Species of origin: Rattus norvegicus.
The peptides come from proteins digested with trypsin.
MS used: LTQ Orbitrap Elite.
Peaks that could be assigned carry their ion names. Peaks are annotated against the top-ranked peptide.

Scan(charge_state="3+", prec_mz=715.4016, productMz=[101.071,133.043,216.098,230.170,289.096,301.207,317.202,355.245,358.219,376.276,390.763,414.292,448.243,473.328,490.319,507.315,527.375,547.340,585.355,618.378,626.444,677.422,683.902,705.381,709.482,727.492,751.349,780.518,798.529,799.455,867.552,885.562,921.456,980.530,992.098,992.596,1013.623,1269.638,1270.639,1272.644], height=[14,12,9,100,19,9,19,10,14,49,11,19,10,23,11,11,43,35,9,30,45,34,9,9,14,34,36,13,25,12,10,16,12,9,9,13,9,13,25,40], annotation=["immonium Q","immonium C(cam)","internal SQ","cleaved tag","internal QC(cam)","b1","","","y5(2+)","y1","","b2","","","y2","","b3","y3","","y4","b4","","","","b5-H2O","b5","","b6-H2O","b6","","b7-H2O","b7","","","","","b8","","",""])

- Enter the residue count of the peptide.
  Residue count: 16.

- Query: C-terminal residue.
  K (lysine).

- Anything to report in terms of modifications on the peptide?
  Yes. Present: a TMT 6/10/11-plex tag on the N-terminus, carbamidomethylation on C9 and a TMT 6/10/11-plex tag on K16.

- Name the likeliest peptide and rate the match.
  (tmt)-ALLVTASQC(cam)QQPAGNK(tmt)
Conf.: 99%